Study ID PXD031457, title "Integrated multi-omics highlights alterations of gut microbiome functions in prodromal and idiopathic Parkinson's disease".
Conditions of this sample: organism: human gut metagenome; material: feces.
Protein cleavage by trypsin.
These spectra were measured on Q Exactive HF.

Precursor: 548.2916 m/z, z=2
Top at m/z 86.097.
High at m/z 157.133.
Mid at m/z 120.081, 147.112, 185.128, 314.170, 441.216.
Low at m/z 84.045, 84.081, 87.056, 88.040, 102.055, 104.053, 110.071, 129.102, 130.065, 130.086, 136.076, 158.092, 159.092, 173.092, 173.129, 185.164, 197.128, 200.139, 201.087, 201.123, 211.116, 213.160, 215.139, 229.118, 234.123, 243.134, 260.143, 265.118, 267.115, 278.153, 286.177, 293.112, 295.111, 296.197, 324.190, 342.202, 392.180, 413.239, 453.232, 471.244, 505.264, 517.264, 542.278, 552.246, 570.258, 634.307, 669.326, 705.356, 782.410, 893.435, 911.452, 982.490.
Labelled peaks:
- y1, 147.112
- y2, 278.153
- y3, 441.216
- y4, 570.258
- y5, 669.326
- y6, 782.410
- y7, 911.452
- y8, 982.490
- b2, 185.128
- b3, 314.170
- y1-H2O, 129.102
- y1-NH3, 130.086
- y2-H2O, 260.143
- y4-H2O, 552.246
- y7-H2O, 893.435
- a2, 157.133
- a3, 286.177
- internal-AE-CO, 173.092
- internal-IV-CO, 185.164
- internal-AE, 201.087
- internal-VE-CO, 201.123
- internal-IV, 213.160
- internal-EI-CO, 215.139
- internal-VE, 229.118
- internal-EI, 243.134
- internal-EY-CO, 265.118
- internal-YM-CO, 267.115
- internal-EY, 293.112
- internal-YM, 295.111
- internal-EIV-H2O, 324.190
- internal-EIV, 342.202
- internal-VEY, 392.180
- internal-AEIV, 413.239
- internal-EIVE, 471.244
- internal-IVEY, 505.264
- imm. E-H2O, 84.045
- imm. K-NH3, 84.081
- imm. L/I, 86.097
- imm. E, 102.055
- imm. M, 104.053
- imm. Y, 136.076
Likeliest peptide: IAEIVEYMK 99%
Explained intensity: 89%
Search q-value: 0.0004
Order not shown by the fragments: none